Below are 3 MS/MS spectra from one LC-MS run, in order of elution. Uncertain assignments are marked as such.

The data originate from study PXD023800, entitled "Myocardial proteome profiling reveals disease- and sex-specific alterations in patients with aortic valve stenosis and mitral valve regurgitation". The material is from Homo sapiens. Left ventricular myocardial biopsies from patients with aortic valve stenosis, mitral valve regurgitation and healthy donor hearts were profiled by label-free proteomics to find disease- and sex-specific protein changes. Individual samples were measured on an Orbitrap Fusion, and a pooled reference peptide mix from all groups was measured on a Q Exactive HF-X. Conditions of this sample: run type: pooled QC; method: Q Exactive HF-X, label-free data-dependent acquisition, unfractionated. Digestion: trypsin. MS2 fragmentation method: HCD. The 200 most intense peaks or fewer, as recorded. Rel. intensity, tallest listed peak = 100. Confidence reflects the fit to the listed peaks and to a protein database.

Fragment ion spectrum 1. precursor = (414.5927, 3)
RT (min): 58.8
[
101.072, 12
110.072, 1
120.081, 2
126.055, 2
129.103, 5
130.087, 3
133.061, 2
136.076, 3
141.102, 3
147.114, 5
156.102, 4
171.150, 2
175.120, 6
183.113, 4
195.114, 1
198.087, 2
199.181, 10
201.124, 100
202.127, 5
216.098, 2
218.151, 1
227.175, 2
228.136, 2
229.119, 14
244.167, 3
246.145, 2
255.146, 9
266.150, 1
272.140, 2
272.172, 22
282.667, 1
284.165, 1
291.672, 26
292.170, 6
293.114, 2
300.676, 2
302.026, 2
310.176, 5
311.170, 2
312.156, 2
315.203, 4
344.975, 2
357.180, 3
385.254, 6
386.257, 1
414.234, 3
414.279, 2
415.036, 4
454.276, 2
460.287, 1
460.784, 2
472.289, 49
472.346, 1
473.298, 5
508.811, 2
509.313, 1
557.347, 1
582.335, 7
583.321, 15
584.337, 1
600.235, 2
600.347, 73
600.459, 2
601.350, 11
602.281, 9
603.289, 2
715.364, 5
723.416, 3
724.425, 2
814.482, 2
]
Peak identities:
y(1) 147.114
y(2) 218.151
y(3) 315.203
y(9)²⁺ 460.287
y(10)²⁺ 508.811
y(11)²⁺ 557.347
b(6) 600.347
b(6)²⁺ 300.676
b(8) 814.482
y(1)-H2O 129.103
y(1)-NH3 130.087
y(2)-NH3 201.124
b(6)-H2O 582.335
b(6)-NH3 583.321
b(6)-H2O²⁺ 291.672
internal-PP 195.114
internal-LI-CO 199.181
internal-LI 227.175
y(2)-NH3 isotope 202.127
b(6)-H2O²⁺ isotope 292.170
y(10)²⁺ isotope 509.313
b(6) isotope 601.350
Candidate sequences:
#1 KPPPPT[Dehydrated]TLIPAK: moderate
#2 KPPPPTT[Dehydrated]LIPAK: very low

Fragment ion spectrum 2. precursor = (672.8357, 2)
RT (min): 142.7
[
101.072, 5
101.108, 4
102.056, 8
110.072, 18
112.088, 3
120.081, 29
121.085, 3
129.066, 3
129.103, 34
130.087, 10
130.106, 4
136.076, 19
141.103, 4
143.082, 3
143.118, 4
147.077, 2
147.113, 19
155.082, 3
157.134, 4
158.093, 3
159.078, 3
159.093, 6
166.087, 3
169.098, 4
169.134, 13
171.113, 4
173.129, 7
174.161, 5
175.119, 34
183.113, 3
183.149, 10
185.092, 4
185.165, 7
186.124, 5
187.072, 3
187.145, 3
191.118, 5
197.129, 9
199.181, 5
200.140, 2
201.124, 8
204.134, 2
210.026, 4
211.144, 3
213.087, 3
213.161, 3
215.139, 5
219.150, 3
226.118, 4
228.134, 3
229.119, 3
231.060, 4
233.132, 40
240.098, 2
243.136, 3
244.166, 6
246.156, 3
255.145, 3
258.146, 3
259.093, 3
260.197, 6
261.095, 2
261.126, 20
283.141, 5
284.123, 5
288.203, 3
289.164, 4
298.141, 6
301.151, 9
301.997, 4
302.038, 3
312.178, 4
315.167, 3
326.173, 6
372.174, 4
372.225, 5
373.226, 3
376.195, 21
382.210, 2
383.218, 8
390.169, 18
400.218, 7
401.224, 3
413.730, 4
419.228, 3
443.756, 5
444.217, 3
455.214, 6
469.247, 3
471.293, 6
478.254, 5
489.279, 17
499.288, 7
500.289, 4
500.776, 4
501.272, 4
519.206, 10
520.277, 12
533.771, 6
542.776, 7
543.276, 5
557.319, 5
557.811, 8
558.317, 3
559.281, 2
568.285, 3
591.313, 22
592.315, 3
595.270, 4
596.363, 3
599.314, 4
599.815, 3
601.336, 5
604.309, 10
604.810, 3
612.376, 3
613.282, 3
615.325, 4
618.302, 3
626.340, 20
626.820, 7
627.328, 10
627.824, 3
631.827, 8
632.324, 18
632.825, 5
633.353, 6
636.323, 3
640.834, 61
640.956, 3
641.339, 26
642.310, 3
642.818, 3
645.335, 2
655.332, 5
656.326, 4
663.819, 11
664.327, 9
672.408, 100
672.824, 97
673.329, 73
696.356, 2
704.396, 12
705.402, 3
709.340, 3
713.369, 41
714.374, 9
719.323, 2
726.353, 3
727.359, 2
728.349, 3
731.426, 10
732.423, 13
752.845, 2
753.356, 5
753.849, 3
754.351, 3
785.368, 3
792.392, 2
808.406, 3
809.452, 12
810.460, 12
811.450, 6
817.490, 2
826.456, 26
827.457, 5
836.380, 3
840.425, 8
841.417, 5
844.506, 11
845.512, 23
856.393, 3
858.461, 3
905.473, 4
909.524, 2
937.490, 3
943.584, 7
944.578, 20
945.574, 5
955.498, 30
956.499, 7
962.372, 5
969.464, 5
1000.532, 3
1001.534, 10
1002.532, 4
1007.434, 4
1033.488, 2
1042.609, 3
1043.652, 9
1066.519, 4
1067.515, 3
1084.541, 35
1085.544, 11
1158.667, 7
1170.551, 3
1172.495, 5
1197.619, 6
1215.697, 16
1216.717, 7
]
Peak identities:
y(1) 175.119
y(2) 289.164
y(3) 376.195
y(4) 489.279
y(5) 626.340
y(6) 713.369
y(7) 826.456
y(7)²⁺ 413.730
y(8) 955.498
y(8)²⁺ 478.254
y(9) 1084.541
y(9)²⁺ 542.776
y(10) 1197.619
y(10)²⁺ 599.314
b(2) 261.126
b(3) 390.169
b(4) 519.206
b(6) 719.323
b(7) 856.393
b(8) 969.464
b(10) 1170.551
y(1)-NH3 158.093
y(6)-NH3 696.356
y(8)-H2O 937.490
y(8)-H2O²⁺ 469.247
y(9)-H2O 1066.519
y(9)-H2O²⁺ 533.771
b(2)-CH4SO 197.129
b(3)-CH4SO 326.173
b(4)-CH4SO 455.214
b(6)-CH4SO 655.332
b(7)-CH4SO 792.392
b(8)-CH4SO 905.473
a(2) 233.132
precursor-CH4SO²⁺ 640.834
precursor-H2O²⁺ 663.819
internal-LSN 315.167
internal-LEE 372.174
immonium E 102.056
immonium H 110.072
immonium R-NH3 112.088
y(9)²⁺ isotope 543.276
y(10)²⁺ isotope 599.815
precursor-CH4SO²⁺ isotope 641.339
y(6) isotope 714.374
y(7) isotope 827.457
y(8) isotope 956.499
y(9)-H2O isotope 1067.515
y(9) isotope 1085.544
Candidate sequences:
#1 M[Oxidation]LEELSHLSNR: very high
Bonds covered: 10 of 10

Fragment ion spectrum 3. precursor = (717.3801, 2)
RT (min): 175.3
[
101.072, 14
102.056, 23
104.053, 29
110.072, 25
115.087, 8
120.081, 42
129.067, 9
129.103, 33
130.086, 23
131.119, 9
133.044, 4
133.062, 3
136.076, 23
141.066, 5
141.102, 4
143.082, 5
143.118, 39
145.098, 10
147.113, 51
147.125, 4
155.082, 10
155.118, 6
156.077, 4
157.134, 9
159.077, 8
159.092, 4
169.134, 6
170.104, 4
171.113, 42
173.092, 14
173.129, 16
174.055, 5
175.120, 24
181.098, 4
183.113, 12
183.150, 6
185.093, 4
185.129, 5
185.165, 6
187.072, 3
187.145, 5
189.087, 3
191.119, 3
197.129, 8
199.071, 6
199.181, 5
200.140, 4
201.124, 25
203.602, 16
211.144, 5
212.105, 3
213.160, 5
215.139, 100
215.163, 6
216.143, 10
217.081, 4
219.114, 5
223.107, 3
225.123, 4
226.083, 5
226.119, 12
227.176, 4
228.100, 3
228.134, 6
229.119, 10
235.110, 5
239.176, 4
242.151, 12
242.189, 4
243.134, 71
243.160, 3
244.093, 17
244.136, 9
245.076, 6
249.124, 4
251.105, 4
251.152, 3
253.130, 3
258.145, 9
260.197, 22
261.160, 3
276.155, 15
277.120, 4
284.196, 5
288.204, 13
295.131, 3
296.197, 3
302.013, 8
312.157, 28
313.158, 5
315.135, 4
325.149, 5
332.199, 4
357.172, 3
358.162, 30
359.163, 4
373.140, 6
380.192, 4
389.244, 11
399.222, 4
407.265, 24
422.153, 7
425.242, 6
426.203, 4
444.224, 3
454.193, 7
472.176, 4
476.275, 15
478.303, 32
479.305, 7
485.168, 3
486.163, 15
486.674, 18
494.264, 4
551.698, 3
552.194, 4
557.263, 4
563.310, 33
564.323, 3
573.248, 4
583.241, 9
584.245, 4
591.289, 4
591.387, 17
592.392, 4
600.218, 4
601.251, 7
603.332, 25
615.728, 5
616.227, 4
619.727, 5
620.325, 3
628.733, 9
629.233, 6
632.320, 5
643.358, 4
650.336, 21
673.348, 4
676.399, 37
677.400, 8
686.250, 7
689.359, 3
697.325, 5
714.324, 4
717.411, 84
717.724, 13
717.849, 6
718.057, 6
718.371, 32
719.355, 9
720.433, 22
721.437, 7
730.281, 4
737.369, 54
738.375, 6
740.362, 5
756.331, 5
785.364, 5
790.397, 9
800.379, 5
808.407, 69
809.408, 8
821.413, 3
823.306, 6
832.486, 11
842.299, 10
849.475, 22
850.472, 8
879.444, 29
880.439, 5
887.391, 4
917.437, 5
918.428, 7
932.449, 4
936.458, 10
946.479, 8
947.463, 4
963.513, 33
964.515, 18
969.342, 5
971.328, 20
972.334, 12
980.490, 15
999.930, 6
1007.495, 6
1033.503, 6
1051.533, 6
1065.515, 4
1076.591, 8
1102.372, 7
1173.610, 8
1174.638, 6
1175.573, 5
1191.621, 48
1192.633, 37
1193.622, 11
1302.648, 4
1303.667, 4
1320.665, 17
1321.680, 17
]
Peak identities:
y(1) 147.113
y(2) 260.197
y(3) 407.265
y(4) 478.303
y(5) 591.387
y(6) 720.433
y(7) 849.475
y(7)²⁺ 425.242
y(8) 963.513
y(9) 1076.591
y(10) 1191.621
y(11) 1320.665
b(2) 243.134
b(3) 358.162
b(6) 714.324
y(1)-H2O 129.103
y(1)-NH3 130.086
y(8)-NH3 946.479
y(10)-H2O 1173.610
y(11)-H2O 1302.648
b(2)-H2O 225.123
a(2) 215.139
internal-IAF 332.199
immonium E 102.056
immonium F 120.081
a(2) isotope 216.143
b(2) isotope 244.136
b(3) isotope 359.163
y(4) isotope 479.305
y(5) isotope 592.392
y(6) isotope 721.437
y(7) isotope 850.472
y(8) isotope 964.515
y(10) isotope 1192.633
y(11) isotope 1321.680
Candidate sequences:
#1 IES[Formyl]LNEEIAFLK: high
Bonds covered: 11 of 11